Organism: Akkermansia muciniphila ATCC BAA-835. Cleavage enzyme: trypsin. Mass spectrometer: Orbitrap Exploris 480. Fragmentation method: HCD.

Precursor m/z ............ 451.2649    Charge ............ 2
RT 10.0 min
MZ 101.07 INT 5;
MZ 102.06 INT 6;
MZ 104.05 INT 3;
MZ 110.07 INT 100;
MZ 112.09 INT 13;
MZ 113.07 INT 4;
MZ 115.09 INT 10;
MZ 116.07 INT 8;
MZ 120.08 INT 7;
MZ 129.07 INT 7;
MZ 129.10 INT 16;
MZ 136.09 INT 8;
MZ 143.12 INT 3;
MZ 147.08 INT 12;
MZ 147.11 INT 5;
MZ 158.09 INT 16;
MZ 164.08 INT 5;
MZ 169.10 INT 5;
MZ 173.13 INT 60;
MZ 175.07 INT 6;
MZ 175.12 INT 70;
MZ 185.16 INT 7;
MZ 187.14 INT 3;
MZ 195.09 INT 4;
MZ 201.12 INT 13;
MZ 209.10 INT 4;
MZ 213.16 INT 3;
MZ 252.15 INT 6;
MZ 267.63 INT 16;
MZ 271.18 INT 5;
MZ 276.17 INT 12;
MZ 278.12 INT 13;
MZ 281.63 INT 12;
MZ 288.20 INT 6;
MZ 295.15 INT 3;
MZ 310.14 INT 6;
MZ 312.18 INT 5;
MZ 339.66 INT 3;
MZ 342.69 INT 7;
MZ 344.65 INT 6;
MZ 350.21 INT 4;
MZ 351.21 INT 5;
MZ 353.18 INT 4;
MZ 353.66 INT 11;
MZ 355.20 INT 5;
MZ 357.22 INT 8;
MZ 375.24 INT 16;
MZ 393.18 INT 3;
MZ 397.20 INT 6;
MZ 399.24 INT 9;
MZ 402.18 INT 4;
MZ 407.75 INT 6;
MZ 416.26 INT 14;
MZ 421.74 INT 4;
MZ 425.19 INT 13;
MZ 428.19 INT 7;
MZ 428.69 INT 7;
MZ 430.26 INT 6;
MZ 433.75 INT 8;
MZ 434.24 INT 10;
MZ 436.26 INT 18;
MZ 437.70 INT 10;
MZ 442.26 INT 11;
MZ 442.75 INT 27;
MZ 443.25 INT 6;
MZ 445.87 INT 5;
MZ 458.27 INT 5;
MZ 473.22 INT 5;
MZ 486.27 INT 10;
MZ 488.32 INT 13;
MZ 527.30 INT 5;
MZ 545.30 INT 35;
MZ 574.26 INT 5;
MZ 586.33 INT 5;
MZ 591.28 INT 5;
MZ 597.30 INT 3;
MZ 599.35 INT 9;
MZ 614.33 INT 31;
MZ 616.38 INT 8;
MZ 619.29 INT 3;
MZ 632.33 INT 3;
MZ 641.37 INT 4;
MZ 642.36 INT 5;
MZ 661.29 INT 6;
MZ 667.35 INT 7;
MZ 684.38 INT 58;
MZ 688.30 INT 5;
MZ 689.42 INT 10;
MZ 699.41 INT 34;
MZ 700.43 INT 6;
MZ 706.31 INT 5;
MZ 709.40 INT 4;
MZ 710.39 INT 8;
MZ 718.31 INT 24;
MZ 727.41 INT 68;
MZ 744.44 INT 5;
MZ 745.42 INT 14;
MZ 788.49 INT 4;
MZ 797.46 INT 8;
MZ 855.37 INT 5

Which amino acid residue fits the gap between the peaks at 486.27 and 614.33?
A difference of 128.06 is observed; it matches glutamine (Q), residue mass 128.06.

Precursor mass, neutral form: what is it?
It comes to 900.515 Da, via (m/z − 1.00728) × 2.

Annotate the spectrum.
y(1) = 175.12 | b(6) = 727.41 | a(2) = 173.13 | y(5)-NH3 = 684.38 | y(4) = 545.30 | a(6) = 699.41 | b(5) = 614.33 | precursor-NH3++ = 442.75 | y(1)-NH3 = 158.09 | y(3) = 416.26 | b(2) = 201.12 | immonium R-NH3 = 112.09 | precursor-H2O++ = 442.26 | b(4) = 486.27 | y(3)-NH3 = 399.24 | b(3) = 357.22 | b(6)-NH3 = 710.39 | y(6)-NH3 = 797.46 | y(5)-NH3++ = 342.69 | y(6)++ = 407.75 | y(2) = 288.20 | immonium E = 102.06 | a(5) = 586.33 | y(2)-NH3 = 271.18 | y(4)-H2O = 527.30 | b(6)-H2O++ = 355.20 | y(5)++ = 351.21 | a(4) = 458.27 | immonium Q = 101.07 | b(6)-H2O = 709.40 | b(5)-NH3 = 597.30

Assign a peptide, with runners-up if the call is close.
SLREQLR - high

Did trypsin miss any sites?
The count is 1, after R3.

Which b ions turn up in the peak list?
b2, b3, b4, b5 and b6.